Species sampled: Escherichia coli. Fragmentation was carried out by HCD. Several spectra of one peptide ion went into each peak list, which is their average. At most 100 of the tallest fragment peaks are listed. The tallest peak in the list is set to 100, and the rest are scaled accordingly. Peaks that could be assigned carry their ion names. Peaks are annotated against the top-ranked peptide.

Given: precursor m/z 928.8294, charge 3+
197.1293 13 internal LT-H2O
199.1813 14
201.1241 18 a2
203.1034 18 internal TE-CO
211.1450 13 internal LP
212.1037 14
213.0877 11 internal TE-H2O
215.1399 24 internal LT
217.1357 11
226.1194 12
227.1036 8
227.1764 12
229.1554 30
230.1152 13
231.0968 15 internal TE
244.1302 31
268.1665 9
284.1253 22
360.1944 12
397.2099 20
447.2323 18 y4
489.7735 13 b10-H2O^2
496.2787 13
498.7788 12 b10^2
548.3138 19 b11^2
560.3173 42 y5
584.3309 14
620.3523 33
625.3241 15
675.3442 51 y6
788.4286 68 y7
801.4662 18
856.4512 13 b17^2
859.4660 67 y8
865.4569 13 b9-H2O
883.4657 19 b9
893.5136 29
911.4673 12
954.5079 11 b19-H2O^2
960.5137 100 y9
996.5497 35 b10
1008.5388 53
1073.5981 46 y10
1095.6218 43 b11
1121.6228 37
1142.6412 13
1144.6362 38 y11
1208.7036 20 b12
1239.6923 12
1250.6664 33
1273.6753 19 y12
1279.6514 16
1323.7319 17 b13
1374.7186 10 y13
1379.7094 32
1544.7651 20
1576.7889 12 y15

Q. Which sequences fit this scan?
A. EVRLPSGGSIVIDSTEALTAIDINSAR (prob. 99%)

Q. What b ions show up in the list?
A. b9, b10, b11, b12, b13 and b17.

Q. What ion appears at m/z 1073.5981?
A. m/z 1073.5981 is identified as y10, representing the last 10 residues (LTAIDINSAR), charge 1+.

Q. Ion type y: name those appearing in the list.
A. y4, y5, y6, y7, y8, y9, y10, y11, y12, y13 and y15.